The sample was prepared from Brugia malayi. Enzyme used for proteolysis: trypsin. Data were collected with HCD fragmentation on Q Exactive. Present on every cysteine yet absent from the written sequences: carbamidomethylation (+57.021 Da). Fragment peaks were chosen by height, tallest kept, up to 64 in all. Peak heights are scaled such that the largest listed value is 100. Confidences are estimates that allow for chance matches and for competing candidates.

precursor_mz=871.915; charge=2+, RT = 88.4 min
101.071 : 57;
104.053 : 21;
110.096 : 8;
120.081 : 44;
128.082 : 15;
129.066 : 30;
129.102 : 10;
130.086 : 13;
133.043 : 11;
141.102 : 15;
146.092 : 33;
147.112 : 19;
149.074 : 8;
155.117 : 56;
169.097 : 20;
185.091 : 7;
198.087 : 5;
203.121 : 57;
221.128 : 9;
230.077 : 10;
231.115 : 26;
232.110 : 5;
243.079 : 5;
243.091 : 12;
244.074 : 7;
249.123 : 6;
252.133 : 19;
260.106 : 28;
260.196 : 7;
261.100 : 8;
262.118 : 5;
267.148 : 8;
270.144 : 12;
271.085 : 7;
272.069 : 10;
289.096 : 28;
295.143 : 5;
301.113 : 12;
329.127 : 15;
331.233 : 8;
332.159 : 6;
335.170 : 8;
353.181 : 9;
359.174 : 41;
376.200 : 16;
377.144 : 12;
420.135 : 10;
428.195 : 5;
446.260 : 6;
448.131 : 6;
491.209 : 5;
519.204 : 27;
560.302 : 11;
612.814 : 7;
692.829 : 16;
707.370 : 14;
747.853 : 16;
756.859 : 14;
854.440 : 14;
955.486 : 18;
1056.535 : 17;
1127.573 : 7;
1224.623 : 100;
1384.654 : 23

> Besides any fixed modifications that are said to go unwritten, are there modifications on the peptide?
No modifications to list.

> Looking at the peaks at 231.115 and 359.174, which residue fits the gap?
That is a gap of 128.059, so it matches glutamine (Q) (residue mass 128.059).

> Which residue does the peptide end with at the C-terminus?
Lysine, K.

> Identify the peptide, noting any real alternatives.
1. VMQCPATTFFNDAIK (0.99)

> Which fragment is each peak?
Q immonium = 101.071 | M immonium = 104.053 | F immonium = 120.081 | y1-H2O = 129.102 | y1-NH3 = 130.086 | C(cam) immonium = 133.043 | internal PA-CO = 141.102 | y1 = 147.112 | internal PA = 169.097 | a2 = 203.121 | internal TF-CO = 221.128 | internal ND = 230.077 | b2 = 231.115 | internal MQ-CO = 232.110 | internal TF = 249.123 | internal PAT-H2O = 252.133 | internal MQ = 260.106 | y2 = 260.196 | internal QC-CO = 261.100 | internal FN = 262.118 | internal FF-CO = 267.148 | internal PAT = 270.144 | internal QC = 289.096 | internal FF = 295.143 | internal NDA = 301.113 | internal CPA = 329.127 | y3 = 331.233 | b3 = 359.174 | internal FND = 377.144 | internal MQC = 420.135 | y4 = 446.260 | a4 = 491.209 | b4 = 519.204 | y5 = 560.302 | y11++ = 612.814 | y12++ = 692.829 | y6 = 707.370 | y13-H2O++ = 747.853 | y13++ = 756.859 | y7 = 854.440 | y8 = 955.486 | y9 = 1056.535 | y10 = 1127.573 | y11 = 1224.623 | y12 = 1384.654

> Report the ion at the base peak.
At m/z 1224.623 the ion is y11, which denotes the last 11 residues (PATTFFNDAIK), charge 1+.